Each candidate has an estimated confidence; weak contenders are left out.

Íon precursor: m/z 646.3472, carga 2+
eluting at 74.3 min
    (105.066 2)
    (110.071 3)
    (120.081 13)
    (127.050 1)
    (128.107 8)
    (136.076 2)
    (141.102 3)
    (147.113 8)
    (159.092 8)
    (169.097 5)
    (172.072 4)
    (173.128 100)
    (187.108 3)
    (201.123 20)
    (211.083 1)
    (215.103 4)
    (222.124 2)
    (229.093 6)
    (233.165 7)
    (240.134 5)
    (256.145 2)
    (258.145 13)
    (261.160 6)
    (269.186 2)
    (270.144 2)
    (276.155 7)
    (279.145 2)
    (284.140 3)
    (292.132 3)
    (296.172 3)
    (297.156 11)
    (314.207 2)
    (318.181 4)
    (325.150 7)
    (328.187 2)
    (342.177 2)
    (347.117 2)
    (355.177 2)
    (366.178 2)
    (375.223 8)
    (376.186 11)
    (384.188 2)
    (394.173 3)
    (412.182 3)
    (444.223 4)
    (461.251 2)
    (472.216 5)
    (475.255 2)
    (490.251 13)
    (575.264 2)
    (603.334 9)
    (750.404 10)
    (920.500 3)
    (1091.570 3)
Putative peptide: SIGNGLFIDVEK [99%]
Modified residues: none | Chemical formula: C58H94N14O19 | Bonds covered: 9 of 11 | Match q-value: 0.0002 | Source protein: Dihydroorotate dehydrogenase (fumarate) (URA1, P28272) | Measured neutral mass: 1290.680 Da | Termini: one end was not made by the enzyme
Peak labels:
    (105.066 2) n/a
    (110.071 3) n/a
    (120.081 13) immonium F
    (127.050 1) n/a
    (128.107 8) n/a
    (136.076 2) n/a
    (141.102 3) n/a
    (147.113 8) y1
    (159.092 8) n/a
    (169.097 5) n/a
    (172.072 4) int(GN)
    (173.128 100) a2
    (187.108 3) int(DV-CO)
    (201.123 20) b2
    (211.083 1) n/a
    (215.103 4) int(DV)
    (222.124 2) n/a
    (229.093 6) int(GNG)
    (233.165 7) int(LF-CO)
    (240.134 5) b3-H2O
    (256.145 2) n/a
    (258.145 13) b3
    (261.160 6) int(LF)
    (269.186 2) n/a
    (270.144 2) n/a
    (276.155 7) y2
    (279.145 2) n/a
    (284.140 3) n/a
    (292.132 3) n/a
    (296.172 3) n/a
    (297.156 11) n/a
    (314.207 2) n/a
    (318.181 4) int(GLF)
    (325.150 7) n/a
    (328.187 2) int(IDV)
    (342.177 2) int(IGNG)
    (347.117 2) n/a
    (355.177 2) n/a
    (366.178 2) n/a
    (375.223 8) y3
    (376.186 11) int(FID)
    (384.188 2) n/a
    (394.173 3) n/a
    (412.182 3) b5-NH3
    (444.223 4) n/a
    (461.251 2) n/a
    (472.216 5) n/a
    (475.255 2) int(FIDV)
    (490.251 13) y4
    (575.264 2) n/a
    (603.334 9) y5
    (750.404 10) y6
    (920.500 3) y8
    (1091.570 3) y10

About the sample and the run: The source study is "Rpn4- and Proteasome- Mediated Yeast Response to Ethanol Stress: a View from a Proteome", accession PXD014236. The origin of the sample is Saccharomyces cerevisiae. Recorded for this sample: medium: YPD. Proteolysis: trypsin. The mass spectrometer was Q Exactive HF.